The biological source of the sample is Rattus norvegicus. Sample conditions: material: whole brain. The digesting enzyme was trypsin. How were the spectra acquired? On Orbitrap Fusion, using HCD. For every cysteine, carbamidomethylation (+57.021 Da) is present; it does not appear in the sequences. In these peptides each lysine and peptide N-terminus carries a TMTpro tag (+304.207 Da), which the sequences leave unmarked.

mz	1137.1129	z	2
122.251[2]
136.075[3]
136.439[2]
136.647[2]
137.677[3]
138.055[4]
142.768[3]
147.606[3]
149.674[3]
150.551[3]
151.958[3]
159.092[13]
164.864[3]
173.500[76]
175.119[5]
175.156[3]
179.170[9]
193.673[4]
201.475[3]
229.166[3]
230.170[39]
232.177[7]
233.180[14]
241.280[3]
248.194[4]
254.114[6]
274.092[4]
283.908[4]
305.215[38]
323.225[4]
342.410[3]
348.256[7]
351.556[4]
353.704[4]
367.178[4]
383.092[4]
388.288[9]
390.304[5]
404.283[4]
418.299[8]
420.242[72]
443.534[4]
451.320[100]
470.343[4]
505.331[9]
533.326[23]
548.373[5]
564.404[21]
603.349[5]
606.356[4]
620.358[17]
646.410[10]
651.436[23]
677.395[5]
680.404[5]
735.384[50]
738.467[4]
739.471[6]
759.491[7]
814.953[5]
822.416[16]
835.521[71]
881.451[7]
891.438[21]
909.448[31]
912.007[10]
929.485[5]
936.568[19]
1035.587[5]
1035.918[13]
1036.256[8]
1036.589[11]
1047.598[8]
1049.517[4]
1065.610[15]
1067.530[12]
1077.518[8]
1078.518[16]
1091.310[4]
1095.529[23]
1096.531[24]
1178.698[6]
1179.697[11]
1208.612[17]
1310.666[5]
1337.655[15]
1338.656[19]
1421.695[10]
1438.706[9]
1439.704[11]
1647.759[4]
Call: DLSDSSWIETPSSIK
Conf.: 0.99
Modified residues: only the fixed ones | Monoisotopic mass: 2272.2084 Da | Error: +1.3 ppm | Intensity explained: 61% | Bond coverage: 14 of 14 | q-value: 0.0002 | Protein: T-box brain transcription factor 1 (Tbr1, D4A6N8) | Residues: 607-621 | Protein's organism: Rattus norvegicus
Marked peaks: 159.092 -> immonium W | 305.215 -> intact tag | 420.242 -> b1+ | 451.320 -> y1+ | 505.331 -> a2+ | 533.326 -> b2+ | 564.404 -> y2+ | 620.358 -> b3+ | 651.436 -> y3+ | 735.384 -> b4+ | 738.467 -> y4+ | 822.416 -> b5+ | 835.521 -> y5+ | 881.451 -> a6+ | 891.438 -> b6-H2O+ | 909.448 -> b6+ | 936.568 -> y6+ | 1047.598 -> y7-H2O+ | 1065.610 -> y7+ | 1067.530 -> a7+ | 1077.518 -> b7-H2O+ | 1095.529 -> b7+ | 1096.531 -> b7+ iso1 | 1178.698 -> y8+ | 1208.612 -> b8+ | 1337.655 -> b9+ | 1338.656 -> b9+ iso1 | 1438.706 -> b10+ | 1439.704 -> b10+ iso1